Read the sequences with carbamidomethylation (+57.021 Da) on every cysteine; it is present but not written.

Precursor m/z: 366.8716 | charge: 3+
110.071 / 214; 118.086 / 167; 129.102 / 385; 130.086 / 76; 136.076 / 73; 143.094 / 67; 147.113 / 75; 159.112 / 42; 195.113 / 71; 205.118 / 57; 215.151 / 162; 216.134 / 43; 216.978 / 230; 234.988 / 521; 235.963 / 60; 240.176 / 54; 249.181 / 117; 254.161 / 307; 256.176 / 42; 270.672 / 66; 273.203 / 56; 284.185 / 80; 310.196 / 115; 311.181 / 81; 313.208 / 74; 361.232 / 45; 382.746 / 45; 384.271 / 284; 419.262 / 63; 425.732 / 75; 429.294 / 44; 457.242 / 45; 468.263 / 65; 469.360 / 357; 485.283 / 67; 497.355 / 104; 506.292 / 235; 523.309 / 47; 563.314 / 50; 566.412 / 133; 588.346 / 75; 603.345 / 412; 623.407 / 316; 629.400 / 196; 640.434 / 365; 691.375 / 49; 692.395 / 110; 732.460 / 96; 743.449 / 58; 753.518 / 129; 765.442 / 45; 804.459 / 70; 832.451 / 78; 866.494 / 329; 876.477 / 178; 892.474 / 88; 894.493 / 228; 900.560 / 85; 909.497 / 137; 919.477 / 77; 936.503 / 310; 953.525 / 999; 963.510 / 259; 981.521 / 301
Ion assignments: y1 118.086, y2 205.118, b2 254.161, b3 311.181, y5 563.314, y6 691.375, b6 692.395, a8 866.494, b8-H2O 876.477, b8 894.493, a9 953.525, b9-H2O 963.510, b9 981.521
Sequence: RPGPQRTTSV [confident]
Mods: none
Calculated monoisotopic mass: 1097.5942 Da
Error: -1.1 ppm
Intensity explained: 31%
Backbone bonds with an ion: 7 of 9
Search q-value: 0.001
Species: Homo sapiens
Order not shown by the fragments: R1-P2
Probably co-isolated: RVKLPSGSKK (3+), giving y1 147.113, b2 256.176, b3 384.271, y4 419.262, b4 497.355, y5 506.292, y6 603.345

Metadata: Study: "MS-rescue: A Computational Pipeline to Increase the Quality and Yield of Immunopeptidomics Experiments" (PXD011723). Species of origin: Homo sapiens. No enzymatic digestion preceded the measurement of these peptides. The instrument was Orbitrap Fusion Lumos.